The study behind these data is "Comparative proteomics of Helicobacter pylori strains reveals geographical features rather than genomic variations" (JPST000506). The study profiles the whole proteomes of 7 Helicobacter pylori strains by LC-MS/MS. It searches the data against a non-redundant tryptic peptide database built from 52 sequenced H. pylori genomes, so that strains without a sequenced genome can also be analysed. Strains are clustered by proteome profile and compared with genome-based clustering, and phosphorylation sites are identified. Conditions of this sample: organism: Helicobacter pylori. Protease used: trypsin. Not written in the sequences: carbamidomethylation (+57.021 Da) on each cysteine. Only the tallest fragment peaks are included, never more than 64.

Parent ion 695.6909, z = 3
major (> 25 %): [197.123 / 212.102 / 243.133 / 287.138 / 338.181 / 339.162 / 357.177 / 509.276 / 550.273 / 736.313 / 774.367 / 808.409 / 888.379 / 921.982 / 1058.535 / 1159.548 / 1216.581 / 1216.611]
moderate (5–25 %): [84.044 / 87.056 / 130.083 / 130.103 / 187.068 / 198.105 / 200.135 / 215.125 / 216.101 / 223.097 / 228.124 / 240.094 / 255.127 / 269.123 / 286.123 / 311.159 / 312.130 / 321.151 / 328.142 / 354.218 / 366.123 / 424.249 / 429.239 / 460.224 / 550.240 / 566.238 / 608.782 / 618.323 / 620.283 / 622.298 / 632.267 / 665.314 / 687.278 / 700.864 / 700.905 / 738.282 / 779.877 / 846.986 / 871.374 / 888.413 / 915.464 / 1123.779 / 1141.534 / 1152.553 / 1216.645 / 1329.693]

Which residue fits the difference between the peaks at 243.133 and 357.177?
The match is asparagine (N): gap 114.044, residue mass 114.043.

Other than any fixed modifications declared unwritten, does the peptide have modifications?
None to report.

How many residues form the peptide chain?
It has 20 residues.

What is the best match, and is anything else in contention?
  ELNLGGTAIGTGINSHPDYR, high

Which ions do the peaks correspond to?
338.181 -> y2+, 339.162 -> b3-H2O+, 357.177 -> b3+, 550.273 -> y4+, 808.409 -> y16++, 243.133 -> b2+, 509.276 -> b5-H2O+, 774.367 -> y6+, 888.379 -> y7+, 1159.548 -> y10+, 1216.581 -> y11+, 84.044 -> immonium E-H2O, 87.056 -> immonium N, 321.151 -> y2-NH3+, 608.782 -> y11++, 779.877 -> y15++, 871.374 -> y7-NH3+, 1141.534 -> y10-H2O+

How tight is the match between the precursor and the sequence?
The theoretical m/z is 695.6835, which gives an error of +10.6 ppm.

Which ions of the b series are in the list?
b2 and b3.

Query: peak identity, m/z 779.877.
m/z 779.877 represents y15++, namely the last 15 residues (GTAIGTGINSHPDYR), charge 2+.